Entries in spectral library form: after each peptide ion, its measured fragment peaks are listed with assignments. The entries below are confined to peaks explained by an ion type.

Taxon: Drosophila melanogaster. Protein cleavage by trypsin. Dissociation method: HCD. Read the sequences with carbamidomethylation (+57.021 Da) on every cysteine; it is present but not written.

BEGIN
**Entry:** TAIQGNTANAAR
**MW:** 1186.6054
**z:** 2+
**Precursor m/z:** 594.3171
#	Ion m/z	height	label
1	101.0717	16	imm Q
2	145.0979	18	a2
3	173.0929	47	b2
4	242.1510	21	internal IQ
5	286.1780	14	b3
6	431.2389	13	y4
7	502.2751	14	y5
8	603.3225	14	y6
9	717.3663	17	y7
10	757.3685	11	y8-NH3
11	774.3896	100	y8
12	885.4250	23	y9-NH3
13	902.4464	70	y9
14	1015.5323	11	y10
END
Estimated probability: 90%

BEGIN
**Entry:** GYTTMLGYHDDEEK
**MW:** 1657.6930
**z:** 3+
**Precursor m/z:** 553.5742
#	Ion m/z	height	label
1	104.0537	16	imm M
2	110.0720	16	imm H
3	129.1029	25	y1-H2O
4	130.0870	19	y1-NH3
5	136.0764	98	imm Y
6	147.1134	19	y1
7	193.0981	100	a2
8	203.1038	9	y3++
9	205.1014	11	internal TM-CO
10	221.0932	17	b2
11	233.0964	9	internal TM
12	258.1458	12	y2-H2O
13	276.1564	11	y2
14	322.1415	5	b3
15	496.7040	8	y8++
16	520.2274	5	y4
17	618.7652	8	y10++
18	635.2546	12	y5
19	669.2918	5	y11++
20	772.3137	18	y6
21	935.3777	6	y7
22	992.4005	32	y8
23	1105.4840	18	y9
END
Estimated probability: 99%